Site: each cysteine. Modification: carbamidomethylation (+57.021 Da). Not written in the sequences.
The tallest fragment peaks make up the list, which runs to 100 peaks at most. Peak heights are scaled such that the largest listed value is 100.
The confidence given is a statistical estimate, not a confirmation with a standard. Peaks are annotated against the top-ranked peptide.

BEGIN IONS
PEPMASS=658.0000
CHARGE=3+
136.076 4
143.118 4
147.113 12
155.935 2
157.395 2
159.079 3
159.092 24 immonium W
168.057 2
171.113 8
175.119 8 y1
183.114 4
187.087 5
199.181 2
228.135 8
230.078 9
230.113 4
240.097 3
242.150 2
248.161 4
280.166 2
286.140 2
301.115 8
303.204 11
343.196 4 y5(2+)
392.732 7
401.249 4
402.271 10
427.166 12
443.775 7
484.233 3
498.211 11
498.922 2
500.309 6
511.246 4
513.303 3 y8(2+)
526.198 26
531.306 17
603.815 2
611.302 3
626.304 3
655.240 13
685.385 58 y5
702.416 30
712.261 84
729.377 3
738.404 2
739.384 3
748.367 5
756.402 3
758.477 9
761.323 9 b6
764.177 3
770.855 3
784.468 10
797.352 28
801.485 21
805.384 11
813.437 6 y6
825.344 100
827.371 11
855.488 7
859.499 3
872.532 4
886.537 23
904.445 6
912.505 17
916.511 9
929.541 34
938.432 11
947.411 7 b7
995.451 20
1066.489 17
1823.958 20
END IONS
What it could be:
1. VHDFDFWVLQPVQWR | 0.50

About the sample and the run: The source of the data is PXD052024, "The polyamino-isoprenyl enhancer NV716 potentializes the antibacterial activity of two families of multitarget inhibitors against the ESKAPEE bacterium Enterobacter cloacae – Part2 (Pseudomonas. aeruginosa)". This sample is of Pseudomonas aeruginosa BWHPSA046 origin. Experimental condition: strain: PAO1; material: total cell lysate; extract: streptavidin enrichment of desthiobiotin-clicked proteins. Digestion protease: trypsin. Instrument | Q Exactive Plus. These are deconvoluted peaks, so an ion of higher charge, the precursor included, can appear at its 1+ m/z.